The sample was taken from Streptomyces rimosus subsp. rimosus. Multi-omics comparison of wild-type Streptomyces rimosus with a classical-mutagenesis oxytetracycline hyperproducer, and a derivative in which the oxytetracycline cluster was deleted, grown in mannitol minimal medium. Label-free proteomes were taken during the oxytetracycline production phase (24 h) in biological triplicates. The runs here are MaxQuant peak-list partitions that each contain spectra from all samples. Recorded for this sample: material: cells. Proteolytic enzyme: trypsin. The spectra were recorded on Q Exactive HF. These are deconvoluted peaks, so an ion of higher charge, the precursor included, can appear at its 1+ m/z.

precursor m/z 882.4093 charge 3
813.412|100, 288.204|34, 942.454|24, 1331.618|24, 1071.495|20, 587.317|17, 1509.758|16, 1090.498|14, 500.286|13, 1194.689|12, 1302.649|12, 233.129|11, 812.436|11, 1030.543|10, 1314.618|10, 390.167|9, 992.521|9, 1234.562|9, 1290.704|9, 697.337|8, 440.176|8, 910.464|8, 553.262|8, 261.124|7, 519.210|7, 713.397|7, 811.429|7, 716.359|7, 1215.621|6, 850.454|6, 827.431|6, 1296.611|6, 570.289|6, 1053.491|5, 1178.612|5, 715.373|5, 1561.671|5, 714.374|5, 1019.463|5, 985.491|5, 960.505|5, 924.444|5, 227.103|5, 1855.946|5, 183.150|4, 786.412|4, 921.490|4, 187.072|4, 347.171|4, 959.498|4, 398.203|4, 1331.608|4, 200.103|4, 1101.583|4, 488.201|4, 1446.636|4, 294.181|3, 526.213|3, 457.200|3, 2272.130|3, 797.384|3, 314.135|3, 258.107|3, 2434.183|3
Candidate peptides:
- QAAGEISGLTGVDDPYEEPESPDLR: firm, 99%
Bonds covered: 16 of 24
Protein: Adenylyl-sulfate kinase (sat/cysC, A0ABY3YXN9)
Protein positions: 152-176
Order taken from the database: Q1-A2, A3-E5, S7-L9, T10-G11, P22-D23, L24-R25
Marked peaks: {"internal-GE": 187.072, "b2": 200.103, "internal-EP": 227.103, "internal-PY-CO": 233.129, "internal-AGE": 258.107, "internal-PY": 261.124, "y2": 288.204, "internal-PES": 314.135, "internal-PYE": 390.167, "y7-H2O(2+)": 398.203, "b5-NH3": 440.176, "b5": 457.200, "y4": 500.286, "internal-PYEE": 519.210, "internal-PESPD": 526.213, "b6-NH3": 553.262, "b6": 570.289, "y5": 587.317, "y6": 716.359, "y7": 813.412, "b9": 827.431, "b10-H2O": 910.464, "y8-H2O": 924.444, "y8": 942.454, "b11": 985.491, "y9-H2O": 1053.491, "y9": 1071.495, "y10": 1234.562, "b14-H2O": 1296.611, "b14": 1314.618, "y11": 1331.608, "y12": 1446.636, "y13": 1561.671}